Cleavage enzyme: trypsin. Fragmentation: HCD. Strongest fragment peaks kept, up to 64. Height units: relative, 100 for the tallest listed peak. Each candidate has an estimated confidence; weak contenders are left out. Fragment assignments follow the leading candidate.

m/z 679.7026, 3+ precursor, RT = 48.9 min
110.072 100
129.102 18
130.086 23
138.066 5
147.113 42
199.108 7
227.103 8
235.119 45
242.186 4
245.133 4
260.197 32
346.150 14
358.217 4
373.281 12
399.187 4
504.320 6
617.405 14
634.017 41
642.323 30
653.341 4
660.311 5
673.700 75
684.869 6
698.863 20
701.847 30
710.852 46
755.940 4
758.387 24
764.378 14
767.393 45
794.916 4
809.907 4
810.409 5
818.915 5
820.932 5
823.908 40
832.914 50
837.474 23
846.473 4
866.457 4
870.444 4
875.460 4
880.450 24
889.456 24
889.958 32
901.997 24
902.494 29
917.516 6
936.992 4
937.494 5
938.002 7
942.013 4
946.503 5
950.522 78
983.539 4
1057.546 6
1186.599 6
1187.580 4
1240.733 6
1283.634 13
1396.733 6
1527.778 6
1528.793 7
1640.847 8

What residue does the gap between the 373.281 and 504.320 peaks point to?
gap=131.039; residue=methionine (M); residue mass=131.040

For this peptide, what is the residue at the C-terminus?
Lysine, written K.

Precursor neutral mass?
Taking the proton mass 1.00728 off the m/z and then multiplying by 3 gives 2036.086 Da.

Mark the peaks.
imm H 110.07, y1-H2O 129.10, y1-NH3 130.09, y1 147.11, int. PE-CO 199.11, int. PE 227.10, b2 235.12, y2-H2O 242.19, int. LM 245.13, y2 260.20, b3-H2O 346.15, int. LML 358.22, y3 373.28, b6++ 399.19, y4 504.32, y5 617.41, y16+++ 634.02, b11++ 653.34, int. PEYNR 660.31, precursor-H2O+++ 673.70, b12-H2O++ 701.85, b12++ 710.85, y13++ 755.94, b13-H2O++ 758.39, b13++ 767.39, b14-H2O++ 823.91, b14++ 832.91, y14++ 837.47, y7 846.47, b15-H2O++ 880.45, b15++ 889.46, b15++ isotope 889.96, y15++ 902.00, y15++ isotope 902.49, y8 917.52, b16-H2O++ 936.99, b16-H2O++ isotope 937.49, b16-H2O++ 2nd isotope 938.00, y16-NH3++ 942.01, y16++ 950.52, y11 1240.73

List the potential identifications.
HPEYNRPLLANDLMLIK
Match probability: 99%